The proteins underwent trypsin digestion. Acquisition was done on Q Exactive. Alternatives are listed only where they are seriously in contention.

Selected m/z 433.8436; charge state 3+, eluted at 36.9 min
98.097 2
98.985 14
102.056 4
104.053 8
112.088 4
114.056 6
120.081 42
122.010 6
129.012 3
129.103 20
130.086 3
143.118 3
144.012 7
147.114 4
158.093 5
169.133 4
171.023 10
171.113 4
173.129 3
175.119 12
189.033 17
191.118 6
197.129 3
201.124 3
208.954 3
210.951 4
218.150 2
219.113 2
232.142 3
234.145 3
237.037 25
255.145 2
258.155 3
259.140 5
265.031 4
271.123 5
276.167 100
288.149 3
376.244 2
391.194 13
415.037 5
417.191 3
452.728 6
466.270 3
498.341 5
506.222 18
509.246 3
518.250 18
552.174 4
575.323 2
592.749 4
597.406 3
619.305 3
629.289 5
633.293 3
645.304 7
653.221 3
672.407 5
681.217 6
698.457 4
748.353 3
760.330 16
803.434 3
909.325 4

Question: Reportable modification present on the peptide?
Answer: Yes, it has methylthio (MMTS) blocking on C2.

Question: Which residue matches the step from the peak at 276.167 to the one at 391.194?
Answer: gap=115.027; residue=aspartate (D); residue mass=115.027

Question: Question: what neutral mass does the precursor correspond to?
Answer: 1298.509 Da, where the mass equals 3 times (m/z − 1.00728).

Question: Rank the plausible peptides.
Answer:
1. DC(mmts)MRELDDTR - 99%

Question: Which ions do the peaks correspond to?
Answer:
175.119,y1
276.167,y2
391.194,y3
506.222,y4
619.305,y5
748.353,y6
452.728,y7^2
518.250,y8^2
592.749,y9^2
265.031,b2
552.174,b4
681.217,b5
909.325,b7
158.093,y1-17
258.155,y2-18
259.140,y2-17
509.246,y8-18^2
237.037,a2
653.221,a5
288.149,internal MR
417.191,internal MRE
102.056,immonium E
104.053,immonium M
112.088,immonium R-17

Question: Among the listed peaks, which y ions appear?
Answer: y1, y2, y3, y4, y5, y6, y7, y8 and y9.